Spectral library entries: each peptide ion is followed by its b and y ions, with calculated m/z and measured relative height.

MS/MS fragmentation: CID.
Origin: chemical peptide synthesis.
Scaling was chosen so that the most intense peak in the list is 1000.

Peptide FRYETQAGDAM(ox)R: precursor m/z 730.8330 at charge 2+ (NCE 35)
```text
#1 304.177	40 b2
#2 393.191	290 y3
#3 467.240	20 b3
#4 508.218	20 y4
#5 565.240	40 y5
#6 570.259	10 b10++
#7 579.248	10 y10++
#8 596.283	160 b4
#9 636.277	30 y6
#10 643.777	50 b11++
#11 657.299	20 y11++
#12 697.330	50 b5
#13 764.336	20 y7
#14 825.389	60 b6
#15 865.383	110 y8
#16 896.426	40 b7
#17 953.448	30 b8
#18 994.426	20 y9
#19 1068.474	1000 b9
#20 1139.512	60 b10
#21 1157.489	80 y10
#22 1286.547	70 b11
```

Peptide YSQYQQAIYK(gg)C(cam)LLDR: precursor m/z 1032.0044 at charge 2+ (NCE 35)
```text
#1 379.161	30 b3
#2 403.230	90 y3
#3 516.314	70 y4
#4 542.225	50 b4
#5 670.283	50 b5
#6 676.345	370 y5
#7 761.396	10 y11++
#8 798.342	50 b6
#9 842.927	110 y12++
#10 869.379	100 b7
#11 906.957	30 y13++
#12 918.483	400 y6
#13 950.473	60 y14++
#14 982.463	160 b8
#15 1081.546	1000 y7
#16 1145.526	90 b9
#17 1194.630	380 y8
#18 1265.667	400 y9
#19 1387.664	120 b10
#20 1393.726	300 y10
#21 1521.784	160 y11
#22 1547.695	20 b11
#23 1660.779	50 b12
#24 1684.848	60 y12
#25 1773.863	50 b13
#26 1888.890	70 b14
```

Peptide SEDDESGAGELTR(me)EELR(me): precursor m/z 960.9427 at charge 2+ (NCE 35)
```text
#1 302.219	160 y2
#2 431.261	50 y3
#3 447.136	20 b4
#4 560.304	50 y4
#5 565.812	10 y9++
#6 576.178	10 b5
#7 601.330	10 y10++
#8 629.841	50 y11++
#9 673.357	220 y12++
#10 720.232	20 b7
#11 730.421	10 y5
#12 737.878	1000 y13++
#13 791.269	10 b8
#14 795.392	780 y14++
#15 831.468	20 y6
#16 852.905	300 y15++
#17 917.427	20 y16++
#18 944.552	80 y7
#19 1130.616	10 y9
#20 1361.582	20 b13
#21 1490.624	50 b14
#22 1619.667	230 b15
#23 1732.751	70 b16
```

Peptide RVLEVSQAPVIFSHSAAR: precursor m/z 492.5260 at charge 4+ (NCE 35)
```text
#1 299.190	20 b5++
#2 342.706	120 b6++
#3 362.201	280 y10+++
#4 385.880	70 y11+++
#5 388.196	20 y7++
#6 406.735	90 b7++
#7 428.567	60 y12+++
#8 442.253	530 b8++
#9 444.738	20 y8++
#10 457.577	190 y13+++
#11 498.303	60 b4
#12 542.799	1000 y10++
#13 578.317	320 y11++
#14 597.372	130 b5
#15 598.328	60 b17+++
#16 642.346	240 y12++
#17 684.404	30 b6
#18 685.862	110 y13++
#19 812.462	30 b7
#20 883.500	50 b8
```

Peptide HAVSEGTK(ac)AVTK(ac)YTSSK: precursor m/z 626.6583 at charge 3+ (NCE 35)
```text
#1 198.106	10 b4++
#2 209.103	20 b2
#3 234.145	160 y2
#4 291.138	10 b6++
#5 308.172	70 b3
#6 321.177	500 y3
#7 341.661	30 b7++
#8 378.200	30 y6++
#9 395.204	60 b4
#10 422.225	390 y4
#11 426.714	170 b8++
#12 428.724	340 y7++
#13 462.233	740 b9++
#14 478.258	360 y8++
#15 511.767	540 b10++
#16 513.777	200 y9++
#17 524.246	20 b5
#18 562.291	460 b11++
#19 581.268	50 b6
#20 585.288	670 y5
#21 598.830	270 y10++
#22 647.344	150 b12++
#23 682.315	120 b7
#24 728.875	710 b13++
#25 742.386	40 y13++
#26 755.393	360 y6
#27 779.399	1000 b14++
#28 785.902	40 y14++
#29 822.915	140 b15++
#30 835.436	40 y15++
#31 852.421	220 b8
#32 856.441	980 y7
#33 866.431	130 b16++
#34 870.954	10 y16++
#35 923.458	380 b9
#36 955.509	420 y8
#37 1022.527	180 b10
#38 1026.547	300 y9
#39 1123.574	50 b11
#40 1293.680	10 b12
```

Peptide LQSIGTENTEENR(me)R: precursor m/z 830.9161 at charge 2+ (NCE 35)
```text
#1 242.150	120 b2
#2 329.182	220 b3
#3 345.236	30 y2
#4 442.266	120 b4
#5 459.279	450 y3
#6 466.731	480 y7++
#7 499.287	30 b5
#8 531.252	60 y8++
#9 581.776	150 y9++
#10 588.321	470 y4
#11 600.335	70 b6
#12 610.287	290 y10++
#13 666.829	330 y11++
#14 710.345	860 y12++
#15 717.364	130 y5
#16 729.378	100 b7
#17 743.860	30 b13++
#18 774.374	90 y13++
#19 818.411	70 y6
#20 843.421	10 b8
#21 932.454	420 y7
#22 944.468	50 b9
#23 1061.497	50 y8
#24 1073.511	30 b10
#25 1162.545	30 y9
#26 1202.554	1000 b11
#27 1219.566	110 y10
#28 1316.596	70 b12
#29 1332.650	40 y11
#30 1419.682	60 y12
#31 1486.713	400 b13
```

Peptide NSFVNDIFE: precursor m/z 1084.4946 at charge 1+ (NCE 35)
```text
#1 349.151	110 b3
#2 448.219	110 b4
#3 523.240	20 y4
#4 562.262	80 b5
#5 637.283	80 y5
#6 677.289	200 b6
#7 736.351	190 y6
#8 790.373	1000 b7
#9 883.420	130 y7
#10 937.441	650 b8
#11 970.452	40 y8
```

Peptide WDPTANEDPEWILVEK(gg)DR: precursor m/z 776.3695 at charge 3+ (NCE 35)
```text
#1 290.146	118 y2
#2 302.114	294 b2
#3 380.701	59 y5++
#4 437.243	176 y6++
#5 493.785	59 y7++
#6 532.284	412 y3
#7 571.251	235 b5
#8 586.825	59 y8++
#9 661.326	1000 y4
#10 685.294	118 b6
#11 699.872	176 y10++
#12 757.386	118 y11++
#13 760.395	706 y5
#14 814.337	176 b7
#15 873.479	706 y6
#16 878.929	294 y13++
#17 914.447	176 y14++
#18 929.364	118 b8
#19 964.971	176 y15++
#20 986.563	176 y7
#21 1071.011	176 y17++
#22 1076.995	118 b17++
#23 1155.459	176 b10
#24 1341.538	176 b11
#25 1398.738	118 y10
#26 1454.622	59 b12
```